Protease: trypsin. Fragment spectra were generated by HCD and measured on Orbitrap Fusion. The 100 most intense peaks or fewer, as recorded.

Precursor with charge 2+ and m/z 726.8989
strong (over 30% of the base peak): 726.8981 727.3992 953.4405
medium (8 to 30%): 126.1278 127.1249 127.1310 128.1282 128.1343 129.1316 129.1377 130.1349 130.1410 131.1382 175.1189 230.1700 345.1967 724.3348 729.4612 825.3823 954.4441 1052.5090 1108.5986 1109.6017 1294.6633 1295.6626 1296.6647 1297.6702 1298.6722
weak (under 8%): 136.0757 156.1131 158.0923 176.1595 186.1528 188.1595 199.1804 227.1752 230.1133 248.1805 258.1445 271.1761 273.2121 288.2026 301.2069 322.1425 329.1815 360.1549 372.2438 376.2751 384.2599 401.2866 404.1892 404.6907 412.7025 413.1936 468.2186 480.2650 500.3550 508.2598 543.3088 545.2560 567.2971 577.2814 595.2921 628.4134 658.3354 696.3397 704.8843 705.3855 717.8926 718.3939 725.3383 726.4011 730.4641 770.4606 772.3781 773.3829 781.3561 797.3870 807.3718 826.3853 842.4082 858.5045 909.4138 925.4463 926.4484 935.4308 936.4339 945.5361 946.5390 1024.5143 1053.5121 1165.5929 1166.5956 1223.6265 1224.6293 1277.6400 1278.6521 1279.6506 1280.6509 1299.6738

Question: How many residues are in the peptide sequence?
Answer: Length: 10 residues.

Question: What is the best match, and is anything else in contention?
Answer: (+229.16)-DYSETQVIIR
Probability: 99%
Close rivals: none

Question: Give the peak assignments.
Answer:
reporter ion	126.1278
reporter ion	127.1249
reporter ion	127.1310
reporter ion	128.1282
reporter ion	128.1343
reporter ion	129.1316
reporter ion	129.1377
reporter ion	130.1349
reporter ion	130.1410
reporter ion	131.1382
immonium Y	136.0757
y1-NH3	158.0923
y1	175.1189
internal-II-CO	199.1804
internal-II	227.1752
internal-TQ	230.1133
cleaved tag	230.1700
y2-NH3	271.1761
y2	288.2026
internal-TQV	329.1815
b1	345.1967
y3-NH3	384.2599
y3	401.2866
a2	480.2650
y4	500.3550
b2	508.2598
a3	567.2971
b3-H2O	577.2814
b3	595.2921
y5	628.4134
a4	696.3397
p-H2O 2+	717.8926
p-H2O 2+ iso1	718.3939
b4	724.3348
b4 iso1	725.3383
p 2+	726.8981
p 2+ iso1	727.3992
y6	729.4612
y6 iso1	730.4641
a5	797.3870
b5-H2O	807.3718
b5	825.3823
b5 iso1	826.3853
y7	858.5045
a6	925.4463
a6 iso1	926.4484
b6-H2O	935.4308
b6-H2O iso1	936.4339
y8	945.5361
y8 iso1	946.5390
b6	953.4405
b6 iso1	954.4441
a7	1024.5143
b7	1052.5090
b7 iso1	1053.5121
y9	1108.5986
y9 iso1	1109.6017
b8	1165.5929
b8 iso1	1166.5956

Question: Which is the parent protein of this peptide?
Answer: GMP synthase (glutamine-hydrolyzing) (bur, Q8WSN4), residues 447 to 456.

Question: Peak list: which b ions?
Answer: b1, b2, b3, b4, b5, b6, b7 and b8.

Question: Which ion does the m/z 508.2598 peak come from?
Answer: m/z 508.2598 represents b2, namely the first 2 residues (DY), charge 1+.

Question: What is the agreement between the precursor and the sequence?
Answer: Theoretical m/z = 726.8984, thus error = +0.7 ppm.